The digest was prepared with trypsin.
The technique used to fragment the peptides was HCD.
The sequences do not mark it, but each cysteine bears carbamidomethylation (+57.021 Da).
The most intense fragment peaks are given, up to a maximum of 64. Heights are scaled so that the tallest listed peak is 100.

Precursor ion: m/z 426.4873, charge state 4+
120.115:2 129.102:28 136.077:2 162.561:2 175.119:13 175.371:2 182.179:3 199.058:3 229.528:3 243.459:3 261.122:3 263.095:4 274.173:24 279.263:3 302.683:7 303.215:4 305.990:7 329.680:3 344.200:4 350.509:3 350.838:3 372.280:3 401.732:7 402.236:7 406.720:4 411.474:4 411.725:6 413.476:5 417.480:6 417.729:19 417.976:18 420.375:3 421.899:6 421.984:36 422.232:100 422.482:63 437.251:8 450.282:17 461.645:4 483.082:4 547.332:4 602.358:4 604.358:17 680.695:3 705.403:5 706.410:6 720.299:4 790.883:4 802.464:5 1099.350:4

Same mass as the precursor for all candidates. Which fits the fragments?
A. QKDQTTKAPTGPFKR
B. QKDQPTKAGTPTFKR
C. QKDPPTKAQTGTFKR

A fits best.

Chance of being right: 99%
Labelled peaks:
* 175.119 = y1
* 274.173 = y4++
* 302.683 = y5++
* 303.215 = y2
* 344.200 = y6-H2O++
* 401.732 = y7++
* 402.236 = int(TTKA)
* 406.720 = b7-H2O++
* 421.984 = parent-H2O++++
* 422.232 = parent-NH3++++
* 422.482 = parent-NH3++++ 13C
* 437.251 = y8++
* 450.282 = y3
* 547.332 = y4
* 604.358 = y5
* 705.403 = y6
* 802.464 = y7